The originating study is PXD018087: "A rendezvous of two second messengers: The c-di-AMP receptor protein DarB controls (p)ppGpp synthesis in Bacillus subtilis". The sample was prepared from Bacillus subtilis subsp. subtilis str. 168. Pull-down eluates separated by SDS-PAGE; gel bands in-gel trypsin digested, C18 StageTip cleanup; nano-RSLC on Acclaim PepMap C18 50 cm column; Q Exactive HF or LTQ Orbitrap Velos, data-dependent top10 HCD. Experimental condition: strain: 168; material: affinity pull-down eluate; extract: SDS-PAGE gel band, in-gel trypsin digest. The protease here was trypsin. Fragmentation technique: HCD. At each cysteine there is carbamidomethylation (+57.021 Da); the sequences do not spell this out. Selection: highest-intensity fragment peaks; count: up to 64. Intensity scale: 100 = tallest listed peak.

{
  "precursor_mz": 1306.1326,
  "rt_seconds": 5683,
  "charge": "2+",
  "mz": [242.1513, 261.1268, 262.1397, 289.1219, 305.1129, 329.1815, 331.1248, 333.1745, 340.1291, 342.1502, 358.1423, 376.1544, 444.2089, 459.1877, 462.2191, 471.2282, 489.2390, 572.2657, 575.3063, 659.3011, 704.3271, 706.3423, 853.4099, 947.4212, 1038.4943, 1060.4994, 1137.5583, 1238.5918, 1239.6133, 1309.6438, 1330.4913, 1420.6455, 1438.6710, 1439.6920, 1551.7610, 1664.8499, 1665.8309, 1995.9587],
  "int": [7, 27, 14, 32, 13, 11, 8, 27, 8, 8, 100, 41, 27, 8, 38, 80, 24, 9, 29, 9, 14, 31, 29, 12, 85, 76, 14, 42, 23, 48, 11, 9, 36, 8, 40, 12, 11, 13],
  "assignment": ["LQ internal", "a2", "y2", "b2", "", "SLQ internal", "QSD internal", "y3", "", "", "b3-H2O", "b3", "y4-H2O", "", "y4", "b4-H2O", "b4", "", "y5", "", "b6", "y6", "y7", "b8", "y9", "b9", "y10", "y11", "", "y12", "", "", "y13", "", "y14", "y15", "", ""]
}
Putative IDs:
1) [Formyl]-M[Oxidation]ISLQSDQLLEATVGQFMIEADK (0.75)
2) M[Oxidation]IS[Formyl]LQSDQLLEATVGQFMIEADK (0.15)
Localization is not certain.
Protein match: Cyclic di-AMP receptor B (darB, O31698); Protein positions: 1-23; Taxon: Bacillus subtilis; Precursor neutral mass: 2610.251 Da